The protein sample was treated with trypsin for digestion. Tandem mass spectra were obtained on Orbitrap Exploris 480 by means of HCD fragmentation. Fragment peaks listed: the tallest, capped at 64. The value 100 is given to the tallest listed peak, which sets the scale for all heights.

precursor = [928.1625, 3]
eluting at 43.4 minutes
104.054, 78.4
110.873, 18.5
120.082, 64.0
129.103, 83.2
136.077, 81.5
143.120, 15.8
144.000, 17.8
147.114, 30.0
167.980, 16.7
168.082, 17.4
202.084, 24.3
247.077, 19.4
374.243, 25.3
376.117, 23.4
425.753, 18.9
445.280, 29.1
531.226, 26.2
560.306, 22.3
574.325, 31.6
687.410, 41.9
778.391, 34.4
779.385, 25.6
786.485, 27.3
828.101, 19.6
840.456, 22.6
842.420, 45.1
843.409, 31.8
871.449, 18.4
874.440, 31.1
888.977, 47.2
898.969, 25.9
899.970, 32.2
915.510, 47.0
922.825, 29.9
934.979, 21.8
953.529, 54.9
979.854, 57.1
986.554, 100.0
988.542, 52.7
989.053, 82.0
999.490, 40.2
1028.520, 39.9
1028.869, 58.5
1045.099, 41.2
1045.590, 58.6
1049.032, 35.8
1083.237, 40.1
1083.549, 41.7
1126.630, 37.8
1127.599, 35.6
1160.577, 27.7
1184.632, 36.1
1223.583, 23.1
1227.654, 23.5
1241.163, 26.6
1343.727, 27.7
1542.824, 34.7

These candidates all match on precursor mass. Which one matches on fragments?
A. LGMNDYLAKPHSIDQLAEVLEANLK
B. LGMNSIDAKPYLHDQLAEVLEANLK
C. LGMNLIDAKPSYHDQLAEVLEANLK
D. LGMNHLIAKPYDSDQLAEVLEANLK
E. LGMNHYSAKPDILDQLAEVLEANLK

Choice A (LGMNDYLAKPHSIDQLAEVLEANLK). Match counts for b and y ions: 19 for A, 12 for B, 13 for C, 12 for D and 12 for E.

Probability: 99%
What each peak is: imm. M at 104.054, y1-H2O+ at 129.103, imm. Y at 136.077, a2+ at 143.120, y1+ at 147.114, y3+ at 374.243, y4+ at 445.280, b5+ at 531.226, y5+ at 574.325, y6+ at 687.410, b14++ at 778.391, y7+ at 786.485, y15++ at 840.456, b15++ at 842.420, y16++ at 888.977, b16++ at 898.969, y8+ at 915.510, y9+ at 986.554, y18++ at 988.542, y19++ at 1045.099, y20++ at 1126.630, b21-H2O++ at 1160.577, b11-NH3+ at 1223.583, y22++ at 1241.163, y14+ at 1542.824